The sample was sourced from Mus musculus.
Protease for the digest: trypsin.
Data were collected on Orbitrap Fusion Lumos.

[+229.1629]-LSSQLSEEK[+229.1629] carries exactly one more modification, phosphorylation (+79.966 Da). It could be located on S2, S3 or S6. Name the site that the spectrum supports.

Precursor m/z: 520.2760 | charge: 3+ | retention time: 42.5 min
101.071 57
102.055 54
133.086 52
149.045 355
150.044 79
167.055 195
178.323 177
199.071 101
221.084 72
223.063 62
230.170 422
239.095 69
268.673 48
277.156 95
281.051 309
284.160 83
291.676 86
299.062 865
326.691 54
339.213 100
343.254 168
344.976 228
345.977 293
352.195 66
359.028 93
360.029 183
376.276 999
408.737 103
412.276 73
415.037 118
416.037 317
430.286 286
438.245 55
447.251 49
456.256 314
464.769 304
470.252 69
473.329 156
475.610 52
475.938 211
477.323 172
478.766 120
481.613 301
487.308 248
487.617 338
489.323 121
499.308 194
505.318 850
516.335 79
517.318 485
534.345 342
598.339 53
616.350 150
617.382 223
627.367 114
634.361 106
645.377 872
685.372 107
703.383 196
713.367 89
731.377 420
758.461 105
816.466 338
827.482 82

For b3 at 517.318, b4 at 645.377 and b5 at 758.461, S6 gives a match and placement on S3 gives none. Judged by b2 at 430.286, b3 at 517.318 and b4 at 645.377, the fit is to S6 and not to S2. The modification sits at S6, so the peptide is [+229.1629]-LSSQLS[+79.9663]EEK[+229.1629].

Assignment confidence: very strong
Fragment assignments: y1 = 376.276; b4 = 645.377; y2 = 505.318; b3 = 517.318; whole tag = 230.170; precursor-H3PO4+++ = 487.617; y5-H3PO4 = 816.466; b2 = 430.286; y2-H2O = 487.308; a4 = 617.382; y4-H3PO4 = 703.383; b3-H2O = 499.308; b1 = 343.254; y3-H2O = 616.350; a3 = 489.323; b4-H2O = 627.367; y3 = 634.361; b5 = 758.461; y5-H3PO4++ = 408.737; b6-H3PO4 = 827.482; b2-H2O = 412.276; y4-H3PO4++ = 352.195; imm(Q) = 101.071; imm(E) = 102.055